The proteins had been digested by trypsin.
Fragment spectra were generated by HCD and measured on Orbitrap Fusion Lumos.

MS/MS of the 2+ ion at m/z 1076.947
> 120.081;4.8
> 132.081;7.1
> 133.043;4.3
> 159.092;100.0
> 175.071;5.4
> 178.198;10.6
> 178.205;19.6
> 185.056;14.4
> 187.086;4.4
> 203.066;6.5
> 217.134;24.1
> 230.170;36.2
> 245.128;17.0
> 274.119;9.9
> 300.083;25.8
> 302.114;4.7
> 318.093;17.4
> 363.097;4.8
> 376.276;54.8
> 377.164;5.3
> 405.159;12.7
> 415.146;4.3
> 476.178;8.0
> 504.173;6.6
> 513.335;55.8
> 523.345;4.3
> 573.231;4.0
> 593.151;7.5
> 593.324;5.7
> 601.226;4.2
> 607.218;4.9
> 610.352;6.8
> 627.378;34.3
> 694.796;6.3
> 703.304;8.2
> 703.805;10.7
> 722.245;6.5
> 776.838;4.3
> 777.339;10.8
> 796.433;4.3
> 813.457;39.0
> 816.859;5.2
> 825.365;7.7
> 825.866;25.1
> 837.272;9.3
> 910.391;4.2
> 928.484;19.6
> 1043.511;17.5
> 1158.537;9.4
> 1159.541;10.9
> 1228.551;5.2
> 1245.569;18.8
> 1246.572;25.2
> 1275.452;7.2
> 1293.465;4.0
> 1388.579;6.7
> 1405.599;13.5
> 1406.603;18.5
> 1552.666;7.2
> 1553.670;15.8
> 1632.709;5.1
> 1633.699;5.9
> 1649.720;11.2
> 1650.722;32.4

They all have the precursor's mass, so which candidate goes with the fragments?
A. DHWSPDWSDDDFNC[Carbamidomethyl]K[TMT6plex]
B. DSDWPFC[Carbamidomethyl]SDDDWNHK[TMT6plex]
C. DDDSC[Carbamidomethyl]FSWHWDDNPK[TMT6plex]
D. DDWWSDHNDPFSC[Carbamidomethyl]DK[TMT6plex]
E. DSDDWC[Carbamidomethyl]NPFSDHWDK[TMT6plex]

DSDWPFC[Carbamidomethyl]SDDDWNHK[TMT6plex], choice B.

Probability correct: 99%
Ion assignments:
  376.276 y1 +K[TMT6plex]
  513.335 y2 +H
  627.378 y3 +N
  813.457 y4 +W
  928.484 y5 +D
  1043.511 y6 +D
  1158.537 y7 +D
  1245.569 y8 +S
  1405.599 y9 +C[Carbamidomethyl]
  703.304 y9^2
  1552.666 y10 +F
  776.838 y10^2
  1649.720 y11 +P
  825.365 y11^2
  203.066 b2 +DS
  318.093 b3 +D
  504.173 b4 +W
  601.226 b5 +P
  610.352 y3-NH3
  796.433 y4-NH3
  1228.551 y8-NH3
  1388.579 y9-NH3
  694.796 y9-NH3^2
  1632.709 y11-NH3
  185.056 b2-H2O
  300.083 b3-H2O
  175.071 a2
  476.178 a4
  573.231 a5
  217.134 PF-CO internal
  245.128 PF internal
  274.119 DW-CO internal
  302.114 DW internal
  363.097 C[Carbamidomethyl]SD internal
  405.159 PFC[Carbamidomethyl] internal
  607.218 PFC[Carbamidomethyl]SD internal
  722.245 PFC[Carbamidomethyl]SDD internal
  120.081 Imm-F
  133.043 Imm-C(cam)
  159.092 Imm-W
  230.170 cleaved tag
  703.805 y9^2 isotope
  1159.541 y7 isotope
  1246.572 y8 isotope
  1406.603 y9 isotope
  1633.699 y11-NH3 isotope